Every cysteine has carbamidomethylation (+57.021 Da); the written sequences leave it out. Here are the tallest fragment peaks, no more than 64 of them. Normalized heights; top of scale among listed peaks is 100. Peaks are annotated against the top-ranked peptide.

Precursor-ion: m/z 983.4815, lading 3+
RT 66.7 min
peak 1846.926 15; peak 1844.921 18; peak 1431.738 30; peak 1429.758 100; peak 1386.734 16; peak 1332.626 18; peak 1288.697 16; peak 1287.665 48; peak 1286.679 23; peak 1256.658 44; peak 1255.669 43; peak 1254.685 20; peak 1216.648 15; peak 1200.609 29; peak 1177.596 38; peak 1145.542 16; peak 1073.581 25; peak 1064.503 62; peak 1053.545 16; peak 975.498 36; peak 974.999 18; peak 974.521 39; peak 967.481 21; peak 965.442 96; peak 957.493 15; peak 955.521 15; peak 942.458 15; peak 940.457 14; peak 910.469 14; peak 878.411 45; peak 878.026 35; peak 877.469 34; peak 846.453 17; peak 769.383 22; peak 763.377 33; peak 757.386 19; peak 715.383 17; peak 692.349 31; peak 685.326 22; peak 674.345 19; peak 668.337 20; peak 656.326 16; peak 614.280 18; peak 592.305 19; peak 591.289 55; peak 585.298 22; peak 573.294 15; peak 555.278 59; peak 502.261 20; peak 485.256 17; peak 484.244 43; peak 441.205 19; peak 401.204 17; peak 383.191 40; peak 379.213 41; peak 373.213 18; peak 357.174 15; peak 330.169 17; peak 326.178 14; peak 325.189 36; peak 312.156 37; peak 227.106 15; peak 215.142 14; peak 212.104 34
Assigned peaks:
965.442 y9
1064.503 y10
555.278 b6-H2O
591.289 y5
878.411 y8
484.244 b5-H2O
379.213 y3
383.191 b4-H2O
1177.596 y11
312.156 b3-H2O
763.377 y7
692.349 y6
502.261 b5
757.386 b8-H2O
674.345 b7
441.205 internal PEVD
373.213 a4
1844.921 y17
401.204 b4
330.169 b3
656.326 b7-H2O
1386.734 y13-H2O
573.294 b6
215.142 a2
Call: (fo)-TISATATTEAEPEVDNLLVSDATPDGFR
Confidence in the match: tentative
Precursor neutral mass: 2947.423 Da

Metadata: The sample was taken from Homo sapiens. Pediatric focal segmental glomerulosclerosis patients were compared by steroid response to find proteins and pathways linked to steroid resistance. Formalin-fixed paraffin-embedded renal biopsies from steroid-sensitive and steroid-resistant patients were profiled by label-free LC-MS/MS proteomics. Sample details: material: kidney biopsy, formalin-fixed paraffin-embedded; clinical group: focal segmental glomerulosclerosis (children). The protein sample was treated with trypsin for digestion. The peptide ions were fragmented by HCD; the mass spectrometer was Q Exactive HF.